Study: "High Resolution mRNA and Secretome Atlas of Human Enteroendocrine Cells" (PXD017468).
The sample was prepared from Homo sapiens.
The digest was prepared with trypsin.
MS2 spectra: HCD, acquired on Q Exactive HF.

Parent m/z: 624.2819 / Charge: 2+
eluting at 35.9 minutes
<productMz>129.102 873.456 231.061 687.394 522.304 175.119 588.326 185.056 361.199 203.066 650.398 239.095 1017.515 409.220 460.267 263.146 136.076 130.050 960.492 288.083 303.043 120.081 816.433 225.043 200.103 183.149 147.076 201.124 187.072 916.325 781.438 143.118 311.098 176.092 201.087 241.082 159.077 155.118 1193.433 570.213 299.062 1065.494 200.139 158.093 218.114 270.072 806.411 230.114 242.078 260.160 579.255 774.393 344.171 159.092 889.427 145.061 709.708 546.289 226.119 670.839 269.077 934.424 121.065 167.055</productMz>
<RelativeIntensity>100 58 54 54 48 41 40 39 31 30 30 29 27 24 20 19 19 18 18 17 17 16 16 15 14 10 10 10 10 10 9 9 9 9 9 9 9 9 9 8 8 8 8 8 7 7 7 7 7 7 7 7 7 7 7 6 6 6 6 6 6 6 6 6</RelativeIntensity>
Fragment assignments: 175.119 y1+ | 361.199 y2+ | 460.267 y3+ | 588.326 y4+ | 687.394 y5+ | 816.433 y6+ | 873.456 y7+ | 960.492 y8+ | 1017.515 y9+ | 231.061 b2+ | 288.083 b3+ | 158.093 y1-NH3+ | 344.171 y2-NH3+ | 270.072 b3-H2O+ | 203.066 a2+ | 159.092 Imm-W
Call: DDGSGEVQVWR
Match probability: 90%
Matched intensity: 39%
Protein match: Villin-1 (VIL1, P09327)